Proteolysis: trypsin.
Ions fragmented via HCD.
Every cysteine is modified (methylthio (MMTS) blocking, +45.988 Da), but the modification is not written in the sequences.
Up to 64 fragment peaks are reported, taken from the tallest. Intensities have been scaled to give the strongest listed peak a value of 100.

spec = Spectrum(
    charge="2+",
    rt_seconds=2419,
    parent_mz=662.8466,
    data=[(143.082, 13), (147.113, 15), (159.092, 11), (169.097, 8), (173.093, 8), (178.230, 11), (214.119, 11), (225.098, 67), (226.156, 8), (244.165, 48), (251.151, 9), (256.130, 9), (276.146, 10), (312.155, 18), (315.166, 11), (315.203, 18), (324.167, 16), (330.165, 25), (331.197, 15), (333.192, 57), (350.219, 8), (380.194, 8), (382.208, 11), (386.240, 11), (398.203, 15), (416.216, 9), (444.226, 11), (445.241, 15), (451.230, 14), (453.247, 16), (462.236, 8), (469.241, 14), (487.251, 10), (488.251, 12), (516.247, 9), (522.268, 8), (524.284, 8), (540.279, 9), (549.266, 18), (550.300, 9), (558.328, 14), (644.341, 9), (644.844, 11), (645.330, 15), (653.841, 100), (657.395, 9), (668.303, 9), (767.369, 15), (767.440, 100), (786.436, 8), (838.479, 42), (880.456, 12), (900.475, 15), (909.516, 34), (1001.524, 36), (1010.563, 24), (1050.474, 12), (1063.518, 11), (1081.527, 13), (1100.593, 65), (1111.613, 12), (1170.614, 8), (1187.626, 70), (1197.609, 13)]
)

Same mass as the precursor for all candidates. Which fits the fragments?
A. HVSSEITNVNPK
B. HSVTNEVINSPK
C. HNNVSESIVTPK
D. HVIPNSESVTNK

B, sequence HSVTNEVINSPK.

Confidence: confident
Marked peaks: 147.113: y1 | 225.098: b2 | 226.156: y2-H2O | 244.165: y2 | 315.166: int(VTN) | 324.167: b3 | 331.197: y3 | 445.241: y4 | 558.328: y5 | 653.841: p-H2O 2+ | 657.395: y6 | 668.303: b6 | 767.369: b7 | 786.436: y7 | 880.456: b8 | 900.475: y8 | 1001.524: y9 | 1063.518: b10-H2O | 1081.527: b10 | 1100.593: y10 | 1187.626: y11